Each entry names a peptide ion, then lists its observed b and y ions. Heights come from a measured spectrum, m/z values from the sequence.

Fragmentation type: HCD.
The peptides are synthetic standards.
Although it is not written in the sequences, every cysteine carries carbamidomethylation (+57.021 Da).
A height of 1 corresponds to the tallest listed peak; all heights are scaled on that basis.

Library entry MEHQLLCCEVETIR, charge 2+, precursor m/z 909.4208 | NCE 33
1557.751, int 0.054 y12+
1429.591, int 0.031 b11+
1420.692, int 0.568 y11+
1300.548, int 0.024 b10+
1292.634, int 1.000 y10+
1201.480, int 0.027 b9+
1179.550, int 1.000 y9+
1072.437, int 0.010 b8+
1066.466, int 0.880 y8+
912.407, int 0.037 b7+
906.435, int 0.289 y7+
843.901, int 0.035 y13++
779.379, int 0.662 y12++
752.376, int 0.178 b6+
746.404, int 0.094 y6+
710.850, int 0.023 y11++
650.778, int 0.007 b10++
639.292, int 0.412 b5+
617.362, int 0.183 y5+
601.244, int 0.013 b9++
590.278, int 0.012 y9++
533.736, int 0.021 y8++
526.208, int 0.659 b4+
518.293, int 0.137 y4+
398.149, int 0.792 b3+
389.251, int 0.233 y3+
288.203, int 0.060 y2+
261.090, int 0.031 b2+
175.119, int 0.259 y1+

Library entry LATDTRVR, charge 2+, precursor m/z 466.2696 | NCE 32
818.448, int 0.035 y7+
757.420, int 0.061 b7+
747.411, int 0.097 y6+
658.352, int 0.055 b6+
531.336, int 0.079 y4+
409.728, int 0.257 y7++
374.209, int 0.109 y6++
323.685, int 0.052 y5++
274.187, int 0.035 y2+
266.172, int 1.000 y4++
185.128, int 0.200 b2+
175.119, int 0.245 y1+

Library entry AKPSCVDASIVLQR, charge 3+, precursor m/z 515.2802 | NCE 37
1247.641, int 0.013 y11+
1160.609, int 0.008 y10+
1128.572, int 0.003 b11+
1029.503, int 0.018 b10+
1000.579, int 0.012 y9+
916.419, int 0.066 b9+
901.510, int 0.071 y8+
829.387, int 0.026 b8+
786.483, int 0.073 y7+
758.350, int 0.055 b7+
715.446, int 0.150 y6+
685.361, int 0.002 b13++
643.323, int 0.021 b6+
628.414, int 0.184 y5+
544.255, int 0.032 b5+
515.330, int 1.000 y4+
416.262, int 0.476 y3+
384.224, int 0.005 b4+
379.679, int 0.005 b7++
314.711, int 0.004 y5++
303.178, int 0.159 y2+
272.631, int 0.003 b5++
258.169, int 0.014 y4++
208.634, int 0.007 y3++
200.139, int 0.090 b2+
175.119, int 0.195 y1+

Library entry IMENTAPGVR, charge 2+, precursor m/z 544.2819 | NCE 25
974.472, int 0.166 y9+
843.432, int 1.000 y8+
757.355, int 0.004 b7+
714.389, int 0.401 y7+
660.302, int 0.045 b6+
600.346, int 0.188 y6+
589.265, int 0.042 b5+
499.299, int 0.258 y5+
488.217, int 0.017 b4+
487.740, int 0.194 y9++
428.262, int 0.524 y4+
422.220, int 0.044 y8++
374.174, int 0.119 b3+
357.698, int 0.008 y7++
331.209, int 0.022 y3+
245.132, int 0.418 b2+
175.119, int 0.041 y1+